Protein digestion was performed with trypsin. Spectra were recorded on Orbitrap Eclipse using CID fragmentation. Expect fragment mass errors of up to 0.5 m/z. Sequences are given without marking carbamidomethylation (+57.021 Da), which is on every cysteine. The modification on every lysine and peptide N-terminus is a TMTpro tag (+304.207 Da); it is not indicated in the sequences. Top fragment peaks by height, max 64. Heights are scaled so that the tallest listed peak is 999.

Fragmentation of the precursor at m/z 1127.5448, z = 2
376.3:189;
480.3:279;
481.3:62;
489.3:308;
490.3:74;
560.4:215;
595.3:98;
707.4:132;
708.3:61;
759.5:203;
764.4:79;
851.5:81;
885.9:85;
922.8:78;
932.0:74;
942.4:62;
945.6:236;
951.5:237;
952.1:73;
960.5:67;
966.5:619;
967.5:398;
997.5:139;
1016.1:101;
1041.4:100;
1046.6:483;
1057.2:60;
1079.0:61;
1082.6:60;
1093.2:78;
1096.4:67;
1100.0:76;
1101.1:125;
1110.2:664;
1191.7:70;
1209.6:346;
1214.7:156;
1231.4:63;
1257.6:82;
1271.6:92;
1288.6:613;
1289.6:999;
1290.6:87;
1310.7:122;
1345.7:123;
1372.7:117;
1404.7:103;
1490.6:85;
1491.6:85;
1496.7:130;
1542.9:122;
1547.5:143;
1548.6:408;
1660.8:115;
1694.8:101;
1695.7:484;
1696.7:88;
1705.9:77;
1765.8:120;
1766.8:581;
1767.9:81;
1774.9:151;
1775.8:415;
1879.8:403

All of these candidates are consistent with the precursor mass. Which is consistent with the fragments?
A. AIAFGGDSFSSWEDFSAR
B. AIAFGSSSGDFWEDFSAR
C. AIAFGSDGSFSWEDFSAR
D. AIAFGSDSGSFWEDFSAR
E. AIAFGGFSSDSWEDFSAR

C
Series b and y, matched ions: 15 for A, 15 for B, 19 for C, 17 for D and 14 for E.

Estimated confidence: 0.99
Identified fragments: b(1) (376.3) | y(4) (480.3) | y(4) iso1 (481.3) | b(2) (489.3) | b(2) iso1 (490.3) | b(3) (560.4) | y(5) (595.3) | b(4) (707.4) | b(4) iso1 (708.3) | b(5) (764.4) | b(6) (851.5) | b(7) (966.5) | b(7) iso1 (967.5) | y(8) (997.5) | a(9) (1082.6) | b(10) (1257.6) | y(11)-NH3 (1271.6) | y(11) (1288.6) | y(13) (1490.6) | y(13) iso1 (1491.6) | y(14) (1547.5) | y(15) (1694.8) | y(16) (1765.8) | b(14) (1774.9)